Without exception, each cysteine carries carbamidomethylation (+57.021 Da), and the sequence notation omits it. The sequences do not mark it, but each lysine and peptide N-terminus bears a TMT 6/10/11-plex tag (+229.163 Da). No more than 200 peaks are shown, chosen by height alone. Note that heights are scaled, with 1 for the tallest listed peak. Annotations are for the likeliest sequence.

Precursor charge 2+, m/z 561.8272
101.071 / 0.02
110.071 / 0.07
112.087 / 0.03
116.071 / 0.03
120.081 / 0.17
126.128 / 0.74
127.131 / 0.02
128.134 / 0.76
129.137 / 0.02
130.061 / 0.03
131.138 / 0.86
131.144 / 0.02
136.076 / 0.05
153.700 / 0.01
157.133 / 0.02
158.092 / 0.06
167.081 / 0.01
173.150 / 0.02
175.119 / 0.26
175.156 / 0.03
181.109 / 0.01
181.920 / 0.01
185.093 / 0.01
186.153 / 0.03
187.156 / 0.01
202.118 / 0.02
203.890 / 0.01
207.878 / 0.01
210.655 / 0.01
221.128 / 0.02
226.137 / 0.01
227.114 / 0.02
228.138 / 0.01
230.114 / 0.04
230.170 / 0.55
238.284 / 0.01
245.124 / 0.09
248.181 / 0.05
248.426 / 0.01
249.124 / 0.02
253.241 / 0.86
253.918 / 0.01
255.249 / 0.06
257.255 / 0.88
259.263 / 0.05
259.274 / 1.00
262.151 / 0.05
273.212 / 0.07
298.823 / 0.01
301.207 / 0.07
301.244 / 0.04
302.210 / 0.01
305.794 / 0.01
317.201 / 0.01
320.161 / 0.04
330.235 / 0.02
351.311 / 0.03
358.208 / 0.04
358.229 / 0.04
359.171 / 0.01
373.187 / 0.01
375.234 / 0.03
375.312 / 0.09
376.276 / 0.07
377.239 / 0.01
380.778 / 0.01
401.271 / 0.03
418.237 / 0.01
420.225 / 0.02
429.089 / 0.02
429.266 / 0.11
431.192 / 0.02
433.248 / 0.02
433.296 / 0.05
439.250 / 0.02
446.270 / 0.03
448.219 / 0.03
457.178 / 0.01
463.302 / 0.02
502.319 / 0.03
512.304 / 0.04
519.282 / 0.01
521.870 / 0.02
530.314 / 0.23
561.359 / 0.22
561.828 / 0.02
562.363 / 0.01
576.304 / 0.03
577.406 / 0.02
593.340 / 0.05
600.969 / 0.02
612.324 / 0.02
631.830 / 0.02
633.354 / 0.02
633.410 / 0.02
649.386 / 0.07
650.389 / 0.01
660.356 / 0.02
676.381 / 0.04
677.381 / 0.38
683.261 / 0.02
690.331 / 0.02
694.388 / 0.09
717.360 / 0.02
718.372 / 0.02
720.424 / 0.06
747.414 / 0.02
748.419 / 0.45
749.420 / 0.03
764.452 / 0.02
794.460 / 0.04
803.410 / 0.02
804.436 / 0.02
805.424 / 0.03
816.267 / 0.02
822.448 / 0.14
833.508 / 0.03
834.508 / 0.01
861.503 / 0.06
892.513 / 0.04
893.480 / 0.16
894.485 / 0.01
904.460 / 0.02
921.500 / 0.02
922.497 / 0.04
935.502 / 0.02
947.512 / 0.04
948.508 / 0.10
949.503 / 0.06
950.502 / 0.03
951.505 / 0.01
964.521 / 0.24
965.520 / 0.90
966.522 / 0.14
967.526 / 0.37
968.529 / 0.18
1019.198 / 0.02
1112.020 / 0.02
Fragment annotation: 175.119 y1; 262.151 y2; 375.234 y3; 446.270 y4; 593.340 y5; 694.388 y6; 822.448 y7; 301.207 b1; 429.266 b2; 530.314 b3; 677.381 b4; 748.419 b5; 861.503 b6; 158.092 y1-NH3; 245.124 y2-NH3; 358.208 y3-NH3; 676.381 y6-H2O; 804.436 y7-H2O; 805.424 y7-NH3; 512.304 b3-H2O; 660.356 b4-NH3; 273.212 a1; 401.271 a2; 502.319 a3; 649.386 a4; 720.424 a5; 833.508 a6; 561.828 precursor^2; 320.161 int. TFA; 448.219 int. QTFA; 101.071 immonium Q; 112.087 immonium R-NH3; 120.081 immonium F; 230.170 cleaved tag; 126.128 reporter ion; 127.131 reporter ion; 128.134 reporter ion; 129.137 reporter ion; 131.138 reporter ion; 131.144 reporter ion; 302.210 b1 M+1; 650.389 a4 M+1; 749.420 b5 M+1; 834.508 a6 M+1
Likeliest peptide: AQTFAISR
Confidence in the match: 0.99
Chemical formula: C47[13C]4H84N13[15N]O14 | Monoisotopic mass: 1121.6396 Da | Bond coverage: 7 of 7 | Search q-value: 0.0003 | Protein: Uncharacterized protein (MGAL_10B084217, A0A8B6D4R3) | Position in protein: 20-27 | Protein's organism: Mytilus galloprovincialis | Measured neutral mass: 1121.640 Da | Order not fixed by the main ion series: none

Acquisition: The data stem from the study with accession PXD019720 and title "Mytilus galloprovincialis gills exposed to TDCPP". Sample origin: Mytilus galloprovincialis. Recorded for this sample: run type: fraction series; material: gills; mixed conditions: control, solvent control (acetone) and TDCPP 10 µg/L at 7 and 28 days; extract: high pH reversed-phase peptide fraction; fraction: fraction 6. Peptides were produced with trypsin as the protease. Acquisition instrument: LTQ Orbitrap Elite.